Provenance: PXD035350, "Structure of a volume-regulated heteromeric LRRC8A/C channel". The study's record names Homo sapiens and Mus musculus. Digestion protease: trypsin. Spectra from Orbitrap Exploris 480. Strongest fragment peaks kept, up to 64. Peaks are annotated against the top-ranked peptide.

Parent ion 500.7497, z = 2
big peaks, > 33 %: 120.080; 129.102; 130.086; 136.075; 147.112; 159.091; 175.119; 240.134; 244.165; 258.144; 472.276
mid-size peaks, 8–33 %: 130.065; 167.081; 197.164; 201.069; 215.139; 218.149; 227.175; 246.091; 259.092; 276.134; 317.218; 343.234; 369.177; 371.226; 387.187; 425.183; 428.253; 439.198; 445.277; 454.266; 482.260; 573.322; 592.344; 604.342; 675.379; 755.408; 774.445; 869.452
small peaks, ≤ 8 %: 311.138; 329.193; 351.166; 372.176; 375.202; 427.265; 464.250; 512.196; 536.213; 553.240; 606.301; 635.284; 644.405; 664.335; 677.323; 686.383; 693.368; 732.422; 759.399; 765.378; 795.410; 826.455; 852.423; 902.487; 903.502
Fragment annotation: {"y1 +K": 147.112, "y2 +A": 218.149, "y3 +V": 317.218, "y4 +Q": 445.277, "y5 +F": 592.344, "y6 +Y": 755.408, "y7 +N": 869.452, "b2 +MN": 246.091, "y1-H2O": 129.102, "y1-NH3": 130.086, "y4-H2O": 427.265, "y4-NH3": 428.253, "y7-NH3": 852.423, "internal-FQV": 375.202, "internal-NYF": 425.183, "internal-YFQ": 439.198, "internal-NYFQ": 553.240, "imm. F": 120.080, "imm. Y": 136.075}
Suggested sequence: MNYFQVAK, probability 99%
Mass error: +0.1 ppm
Bond coverage: 7 of 7
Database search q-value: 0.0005
Precursor neutral mass: 999.485 Da